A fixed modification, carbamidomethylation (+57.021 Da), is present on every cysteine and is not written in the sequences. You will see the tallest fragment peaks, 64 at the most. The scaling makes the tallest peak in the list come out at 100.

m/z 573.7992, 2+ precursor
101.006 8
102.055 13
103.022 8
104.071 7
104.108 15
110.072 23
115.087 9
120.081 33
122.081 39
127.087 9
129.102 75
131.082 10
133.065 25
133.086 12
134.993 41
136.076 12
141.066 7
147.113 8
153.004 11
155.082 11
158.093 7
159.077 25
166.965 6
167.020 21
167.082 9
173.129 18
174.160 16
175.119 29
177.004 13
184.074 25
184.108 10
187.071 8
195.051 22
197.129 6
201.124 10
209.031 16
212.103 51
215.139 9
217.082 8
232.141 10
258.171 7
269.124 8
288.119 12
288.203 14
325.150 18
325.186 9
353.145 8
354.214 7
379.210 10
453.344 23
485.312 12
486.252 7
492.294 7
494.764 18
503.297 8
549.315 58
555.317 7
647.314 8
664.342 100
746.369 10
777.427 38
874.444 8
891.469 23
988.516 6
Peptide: TGPNLN(+0.98)GLFGR [99%]
Mods: deamidation on N6
Monoisotopic mass: 1145.5829 Da
Error: +0.8 ppm
Share of listed intensity explained: 38%
Bonds covered: 9 of 10
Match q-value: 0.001
Observed mass: 1145.584 Da
Assignments:
175.119,y(1)
232.141,y(2)
379.210,y(3)
492.294,y(4)
549.315,y(5)
664.342,y(6)
777.427,y(7)
891.469,y(8)
988.516,y(9)
494.764,y(9)++
159.077,b(2)
158.093,y(1)-NH3
647.314,y(6)-NH3
874.444,y(8)-NH3
486.252,y(9)-NH3++
141.066,b(2)-H2O
353.145,b(4)-NH3
131.082,a(2)
269.124,int. GPN
325.186,int. PNL
120.081,immonium F

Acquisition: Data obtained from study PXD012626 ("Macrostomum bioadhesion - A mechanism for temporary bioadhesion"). Derived from Macrostomum lignano. Conditions of this sample: strain: DV1. Proteolysis: trypsin. How were the spectra acquired? On Q Exactive, using HCD.